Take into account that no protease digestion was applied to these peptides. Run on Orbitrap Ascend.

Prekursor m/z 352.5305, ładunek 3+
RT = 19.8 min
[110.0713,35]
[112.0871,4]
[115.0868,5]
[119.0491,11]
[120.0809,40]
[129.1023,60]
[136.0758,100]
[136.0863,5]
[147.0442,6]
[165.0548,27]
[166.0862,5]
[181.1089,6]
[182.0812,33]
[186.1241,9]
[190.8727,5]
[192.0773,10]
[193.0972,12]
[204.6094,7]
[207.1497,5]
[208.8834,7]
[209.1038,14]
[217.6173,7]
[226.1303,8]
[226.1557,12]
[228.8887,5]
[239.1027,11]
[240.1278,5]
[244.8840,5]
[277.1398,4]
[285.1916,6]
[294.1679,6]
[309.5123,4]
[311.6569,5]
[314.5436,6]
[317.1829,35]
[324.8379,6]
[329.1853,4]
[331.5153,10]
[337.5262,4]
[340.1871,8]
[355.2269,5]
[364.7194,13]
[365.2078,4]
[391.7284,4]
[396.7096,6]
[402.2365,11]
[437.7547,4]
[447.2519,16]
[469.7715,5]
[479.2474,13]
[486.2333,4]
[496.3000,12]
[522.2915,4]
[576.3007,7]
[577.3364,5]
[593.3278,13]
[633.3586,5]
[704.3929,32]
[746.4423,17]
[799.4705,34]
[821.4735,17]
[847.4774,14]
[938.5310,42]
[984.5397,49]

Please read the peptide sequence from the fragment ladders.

Neutral precursor mass: 1054.570 Da, from m/z 352.5305 at charge 3+.

Start at 19.018 (water plus a proton) and follow the y series from the C-terminus:
y1 182.0812: +163.0634 = Y
y2 239.1027: +57.0215 = G
y? 577.3364: +338.2337 = a gap, not read here
y? 847.4774: +270.1410 = a gap, perhaps N + R
y? 984.5397: +137.0623 = H
Last y ion to whole peptide (MH+): 71.04 = A

b series (read from the N-terminus; start 1.007, a proton):
b2 209.1038: +208.0965 = a gap, perhaps A + H
b3 365.2078: +156.1040 = R
b4 479.2474: +114.0396 = N
b5 576.3007: +97.0533 = P
b6 704.3929: +128.0922 = K
Gap between the last b ion and the whole peptide (MH+, less water): 333.17 = a gap, not read here

From b 704.3929, y 239.1027 and the neutral mass: 113.09 = L/I

Sequence matched: AHRNPKIGY (theoretical mass 1054.567 Da). The masses do not tell L from I, so that choice is not read from the ladders.

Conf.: 99%
Ion assignments: Imm-H = 110.0713 | Imm-R-NH3 = 112.0871 | Imm-Y = 136.0758 | a2 = 181.1089 | y1 = 182.0812 | b2 = 209.1038 | internal PK = 226.1557 | y2 = 239.1027 | b4^2+ = 240.1278 | internal HR = 294.1679 | b3 = 365.2078 | b8^2+ = 437.7547 | b4 = 479.2474 | internal RNPK = 496.3000 | b5 = 576.3007 | y5 = 577.3364 | b6 = 704.3929 | b7-H2O = 799.4705 | y7 = 847.4774 | y8 = 984.5397